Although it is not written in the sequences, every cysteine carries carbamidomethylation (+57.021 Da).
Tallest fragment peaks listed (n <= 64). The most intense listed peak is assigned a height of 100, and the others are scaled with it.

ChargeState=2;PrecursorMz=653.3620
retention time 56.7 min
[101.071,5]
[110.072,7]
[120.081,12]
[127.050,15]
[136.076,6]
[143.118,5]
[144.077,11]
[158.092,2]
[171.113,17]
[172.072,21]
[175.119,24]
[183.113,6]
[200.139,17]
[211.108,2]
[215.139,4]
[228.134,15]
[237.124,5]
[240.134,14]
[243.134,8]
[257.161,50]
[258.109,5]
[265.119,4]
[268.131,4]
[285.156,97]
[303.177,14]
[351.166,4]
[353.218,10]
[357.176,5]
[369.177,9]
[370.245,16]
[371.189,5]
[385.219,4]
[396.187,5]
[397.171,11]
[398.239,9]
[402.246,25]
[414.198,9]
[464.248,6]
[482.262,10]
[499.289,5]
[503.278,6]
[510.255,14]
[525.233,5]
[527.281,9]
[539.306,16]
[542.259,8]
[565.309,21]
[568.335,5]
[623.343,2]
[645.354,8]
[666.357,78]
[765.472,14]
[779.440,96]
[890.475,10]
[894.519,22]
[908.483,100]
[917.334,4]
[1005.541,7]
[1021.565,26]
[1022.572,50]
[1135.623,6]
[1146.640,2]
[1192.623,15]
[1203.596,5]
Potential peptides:
1. LGNLEITYVQR, probability 99%
Precursor mass error: +0.5 ppm
Protein: Epidermal growth factor receptor (EGFR, P00533)
Position in protein: 62-72
Order taken from the database: none
Ions assigned: 101.071 imm(Q); 136.076 imm(Y); 143.118 a2+; 144.077 GN-CO internal; 158.092 y1-NH3+; 171.113 b2+; 172.072 GN internal; 175.119 y1+; 200.139 NL-CO internal; 215.139 IT internal; 228.134 NL internal; 237.124 TY-CO internal; 243.134 LE internal; 257.161 a3+; 265.119 TY internal; 268.131 b3-NH3+; 285.156 b3+; 303.177 y2+; 357.176 NLE internal; 370.245 a4+; 385.219 y3-NH3+; 398.239 b4+; 402.246 y3+; 414.198 GNLE internal; 499.289 a5+; 510.255 b5-NH3+; 527.281 b5+; 565.309 y4+; 623.343 b6-NH3+; 666.357 y5+; 779.440 y6+; 890.475 y7-H2O+; 908.483 y7+; 1021.565 y8+; 1192.623 y10+

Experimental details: The sample was prepared from Homo sapiens. Experimental condition: material: cells; treatment: EGF; extract: EGFR immunoprecipitate; method: AP-MS, Q Exactive. Precursors were fragmented using HCD.